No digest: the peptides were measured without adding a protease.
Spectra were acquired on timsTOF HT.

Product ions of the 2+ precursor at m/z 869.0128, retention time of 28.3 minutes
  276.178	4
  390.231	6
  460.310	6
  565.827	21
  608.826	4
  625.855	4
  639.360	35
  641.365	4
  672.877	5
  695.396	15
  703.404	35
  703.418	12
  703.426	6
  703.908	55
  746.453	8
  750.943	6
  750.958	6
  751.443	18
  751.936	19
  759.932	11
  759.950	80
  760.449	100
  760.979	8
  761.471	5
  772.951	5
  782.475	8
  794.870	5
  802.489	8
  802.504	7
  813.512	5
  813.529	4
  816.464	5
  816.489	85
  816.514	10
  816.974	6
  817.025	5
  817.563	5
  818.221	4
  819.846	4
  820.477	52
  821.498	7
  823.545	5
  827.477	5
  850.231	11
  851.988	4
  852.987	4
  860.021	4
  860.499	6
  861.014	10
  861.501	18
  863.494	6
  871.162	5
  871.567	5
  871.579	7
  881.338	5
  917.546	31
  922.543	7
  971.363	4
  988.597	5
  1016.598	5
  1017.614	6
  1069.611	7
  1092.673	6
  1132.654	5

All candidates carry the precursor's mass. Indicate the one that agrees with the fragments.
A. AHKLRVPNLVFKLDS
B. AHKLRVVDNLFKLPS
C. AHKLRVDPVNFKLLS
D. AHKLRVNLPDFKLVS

C

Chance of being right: 99%
Interpreted peaks: 460.310 [y4], 565.827 [b10++], 639.360 [b11++], 703.404 [b12++], 703.418 [y6-H2O], 703.908 [b12++ 13C], 750.943 [b13-H2O++], 751.443 [b13-NH3++], 759.950 [b13++], 760.449 [b13++ 13C], 802.489 [y7-H2O], 816.489 [b14++], 820.477 [b7], 860.021 [precursor-H2O++], 860.499 [precursor-NH3++], 917.546 [b8], 988.597 [a9], 1016.598 [b9]